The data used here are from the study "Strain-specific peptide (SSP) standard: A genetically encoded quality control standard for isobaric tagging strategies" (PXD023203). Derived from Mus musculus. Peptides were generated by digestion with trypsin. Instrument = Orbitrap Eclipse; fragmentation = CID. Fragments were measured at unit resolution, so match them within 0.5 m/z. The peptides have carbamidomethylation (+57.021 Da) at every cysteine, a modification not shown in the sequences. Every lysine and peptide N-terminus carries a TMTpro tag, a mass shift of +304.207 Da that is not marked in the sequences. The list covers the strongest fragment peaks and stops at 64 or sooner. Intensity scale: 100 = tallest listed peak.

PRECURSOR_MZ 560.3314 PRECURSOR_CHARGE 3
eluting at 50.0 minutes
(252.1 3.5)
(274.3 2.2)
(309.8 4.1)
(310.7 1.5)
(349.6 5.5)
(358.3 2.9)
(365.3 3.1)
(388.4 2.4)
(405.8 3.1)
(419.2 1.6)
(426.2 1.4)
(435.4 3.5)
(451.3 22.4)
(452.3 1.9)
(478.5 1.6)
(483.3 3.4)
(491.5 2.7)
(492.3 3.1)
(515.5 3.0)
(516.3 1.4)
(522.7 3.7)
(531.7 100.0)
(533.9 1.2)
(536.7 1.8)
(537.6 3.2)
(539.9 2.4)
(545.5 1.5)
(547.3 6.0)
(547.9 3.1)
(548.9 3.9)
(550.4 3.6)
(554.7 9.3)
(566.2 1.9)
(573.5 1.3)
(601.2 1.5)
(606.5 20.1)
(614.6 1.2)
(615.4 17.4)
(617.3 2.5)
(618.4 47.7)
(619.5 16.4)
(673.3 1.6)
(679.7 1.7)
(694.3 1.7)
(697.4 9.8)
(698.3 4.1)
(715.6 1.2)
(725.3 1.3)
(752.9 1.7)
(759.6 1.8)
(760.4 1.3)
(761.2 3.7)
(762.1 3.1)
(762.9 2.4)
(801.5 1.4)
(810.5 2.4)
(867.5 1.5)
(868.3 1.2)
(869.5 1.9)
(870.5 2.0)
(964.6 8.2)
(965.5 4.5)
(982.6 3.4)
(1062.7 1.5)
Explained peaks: 451.3 y1+, 697.4 y3+, 810.5 y4+, 405.8 y4++, 964.6 y6+, 531.7 y7++, 547.3 b2+, 618.4 b3+, 435.4 b6++, 982.6 b7+, 554.7 precursor-H2O+++, 452.3 y1+ 13C, 619.5 b3+ 13C
Hits:
1. NQAPPGLYT[Dehydrated]K: probable
Elemental formula: C65[13C]14H125N15[15N]4O20; Calculated monoisotopic mass: 1677.9699 Da; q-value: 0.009; Precursor neutral mass: 1677.972 Da